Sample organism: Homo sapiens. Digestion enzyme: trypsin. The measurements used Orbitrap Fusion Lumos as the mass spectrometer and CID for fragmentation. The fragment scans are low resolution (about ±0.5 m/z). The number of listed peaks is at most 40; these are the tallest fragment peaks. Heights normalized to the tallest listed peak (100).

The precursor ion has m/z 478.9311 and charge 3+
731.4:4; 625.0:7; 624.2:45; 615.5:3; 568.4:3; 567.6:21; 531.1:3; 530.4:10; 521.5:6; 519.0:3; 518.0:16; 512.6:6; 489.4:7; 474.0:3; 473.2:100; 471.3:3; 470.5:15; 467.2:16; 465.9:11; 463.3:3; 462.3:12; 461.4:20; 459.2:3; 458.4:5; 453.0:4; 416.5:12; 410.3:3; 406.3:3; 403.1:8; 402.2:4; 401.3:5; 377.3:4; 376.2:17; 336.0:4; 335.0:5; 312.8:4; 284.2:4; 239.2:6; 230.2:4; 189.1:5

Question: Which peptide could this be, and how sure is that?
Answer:
#1 STLVGHDTFTK(+229.16) (0.99)

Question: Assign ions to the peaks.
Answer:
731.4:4 [n/a]; 625.0:7 [n/a]; 624.2:45 [y9++ or y3]; 615.5:3 [n/a]; 568.4:3 [n/a]; 567.6:21 [y8++]; 531.1:3 [n/a]; 530.4:10 [b10++]; 521.5:6 [n/a]; 519.0:3 [n/a]; 518.0:16 [y7++]; 512.6:6 [n/a]; 489.4:7 [y6++]; 474.0:3 [n/a]; 473.2:100 [prec-H2O+++]; 471.3:3 [n/a]; 470.5:15 [n/a]; 467.2:16 [n/a]; 465.9:11 [n/a]; 463.3:3 [n/a]; 462.3:12 [n/a]; 461.4:20 [n/a]; 459.2:3 [n/a]; 458.4:5 [n/a]; 453.0:4 [n/a]; 416.5:12 [y9+++]; 410.3:3 [n/a]; 406.3:3 [b8++]; 403.1:8 [n/a]; 402.2:4 [n/a]; 401.3:5 [b4]; 377.3:4 [y1 iso1]; 376.2:17 [y1]; 336.0:4 [n/a]; 335.0:5 [n/a]; 312.8:4 [n/a]; 284.2:4 [b3-H2O]; 239.2:6 [n/a]; 230.2:4 [n/a]; 189.1:5 [b2]

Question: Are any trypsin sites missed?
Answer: Missed sites: 0.